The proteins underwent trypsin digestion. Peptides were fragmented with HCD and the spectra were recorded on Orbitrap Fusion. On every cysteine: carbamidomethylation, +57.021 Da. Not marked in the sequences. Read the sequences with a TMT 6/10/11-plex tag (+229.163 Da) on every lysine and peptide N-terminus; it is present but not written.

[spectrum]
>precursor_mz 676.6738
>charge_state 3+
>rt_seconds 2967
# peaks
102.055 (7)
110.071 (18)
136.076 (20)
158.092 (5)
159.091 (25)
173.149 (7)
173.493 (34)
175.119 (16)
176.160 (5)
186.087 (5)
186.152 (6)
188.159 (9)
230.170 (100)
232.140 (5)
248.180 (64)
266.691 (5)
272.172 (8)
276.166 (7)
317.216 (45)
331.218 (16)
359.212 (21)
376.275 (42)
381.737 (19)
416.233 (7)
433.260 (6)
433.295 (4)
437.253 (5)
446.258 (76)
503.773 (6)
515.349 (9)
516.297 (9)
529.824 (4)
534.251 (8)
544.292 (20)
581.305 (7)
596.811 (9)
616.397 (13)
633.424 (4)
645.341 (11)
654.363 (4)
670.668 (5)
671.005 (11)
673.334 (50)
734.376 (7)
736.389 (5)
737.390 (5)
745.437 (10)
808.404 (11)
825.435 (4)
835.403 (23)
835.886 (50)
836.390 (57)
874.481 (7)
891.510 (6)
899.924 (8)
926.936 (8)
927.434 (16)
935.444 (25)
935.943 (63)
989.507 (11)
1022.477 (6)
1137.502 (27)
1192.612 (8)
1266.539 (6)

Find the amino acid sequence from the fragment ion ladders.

At charge 3+, a precursor m/z of 676.6738 gives a neutral mass of 2027.000 Da.

y ladder, starting at 19.018 for water plus a proton, read from the C-terminus:
y1 376.275: +357.257 = K(+229.16)
y3 633.424: +257.149 = tentatively R + T, order unknown
y5 891.510: +258.086 = a gap consistent with E + E
y7 1192.612: +301.102 = tentatively D + W, order unknown
Mass difference, last y ion to MH+: 835.39 = a gap, left open

Reading the b ions from the N-terminus, with a proton (1.007) as the start:
b1 359.212: +358.205 = E with the terminal +229.16
b2 416.233: +57.021 = G
b3 544.292: +128.059 = Q
b4 673.334: +129.042 = E
b5 836.390: +163.056 = Y
b6 1022.477: +186.087 = W
b7 1137.502: +115.025 = D
b8 1266.539: +129.037 = E

Joining the ladders at b 1266.539 and y 633.424: 129.05 = E

So far the sequence reads EGQEYWDEE(257.149 Da)K, with masses in place of the unread parts.

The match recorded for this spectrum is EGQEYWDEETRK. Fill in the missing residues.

257.149 Da is TR, whose residues add up to 257.149.
Calculated mass 2027.000 Da; observed 2027.000 Da.

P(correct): 0.99
Peak labels: 230.17 [tag ion]; 446.26 [y5^2+]; 836.39 [b5]; 673.33 [b4]; 317.22 [y3^2+]; 376.28 [y1]; 1137.50 [b7]; 159.09 [imm. W]; 835.40 [y11^2+]; 359.21 [b1]; 136.08 [imm. Y]; 544.29 [b3]; 381.74 [y4^2+]; 331.22 [a1]; 616.40 [y3-NH3]; 989.51 [y6-NH3]; 645.34 [a4]; 808.40 [a5]; 671.01 [p-H2O^3+ iso1]; 745.44 [y4-NH3]; 516.30 [a3]; 515.35 [y2-NH3]; 596.81 [y7^2+]; 1192.61 [y7]; 874.48 [y5-NH3]; 102.06 [imm. E]; 416.23 [b2]; 1022.48 [b6]; 891.51 [y5]; 1266.54 [b8]; 503.77 [y6^2+]; 437.25 [y5-H2O^2+]; 186.09 [int(GQ)]; 670.67 [p-H2O^3+]; 158.09 [int(GQ-CO)]; 266.69 [y2^2+]; 633.42 [y3]